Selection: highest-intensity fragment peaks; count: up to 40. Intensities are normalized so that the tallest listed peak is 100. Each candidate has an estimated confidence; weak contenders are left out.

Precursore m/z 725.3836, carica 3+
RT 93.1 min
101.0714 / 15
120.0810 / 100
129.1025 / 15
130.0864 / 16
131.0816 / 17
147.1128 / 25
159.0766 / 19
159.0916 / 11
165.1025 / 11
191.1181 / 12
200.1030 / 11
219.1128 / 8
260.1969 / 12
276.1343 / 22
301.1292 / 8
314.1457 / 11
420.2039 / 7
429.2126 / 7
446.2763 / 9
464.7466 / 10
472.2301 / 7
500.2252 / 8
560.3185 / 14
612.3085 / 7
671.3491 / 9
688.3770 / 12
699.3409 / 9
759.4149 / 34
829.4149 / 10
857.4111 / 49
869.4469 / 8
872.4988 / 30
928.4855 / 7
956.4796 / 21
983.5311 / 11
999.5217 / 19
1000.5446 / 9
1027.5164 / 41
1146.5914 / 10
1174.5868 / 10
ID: SASPRTQEVAFQLAQNWIK
Match probability: 99%
Elemental formula: C97H152N28O29; Monoisotopic mass: 2173.1280 Da; Error: +0.4 ppm; Bond coverage: 12 of 18; From protein: Trehalase (Treh, Q9JLT2); Protein positions: 479-497; Taxon: Mus musculus
Ions assigned: 147.1128 is y1; 260.1969 is y2; 446.2763 is y3; 560.3185 is y4; 688.3770 is y5; 759.4149 is y6; 872.4988 is y7; 159.0766 is b2; 857.4111 is b8; 429.2126 is b8^2; 956.4796 is b9; 1027.5164 is b10; 1174.5868 is b11; 129.1025 is y1-H2O; 130.0864 is y1-NH3; 671.3491 is y5-NH3; 983.5311 is y8-NH3; 420.2039 is b8-H2O^2; 131.0816 is a2; 829.4149 is a8; 928.4855 is a9; 999.5217 is a10; 1146.5914 is a11; 191.1181 is internal AF-CO; 200.1030 is internal AQ; 219.1128 is internal AF; 276.1343 is internal FQ; 301.1292 is internal NW; 314.1457 is internal AQN; 500.2252 is internal AQNW; 612.3085 is internal PRTQE; 101.0714 is imm Q; 120.0810 is imm F; 159.0916 is imm W

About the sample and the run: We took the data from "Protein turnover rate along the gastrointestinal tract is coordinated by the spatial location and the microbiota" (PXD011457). Organism: Mus musculus. Sample details: fraction: SAX fraction pH 3. Proteolytic enzyme: trypsin. Peptides were fragmented with HCD.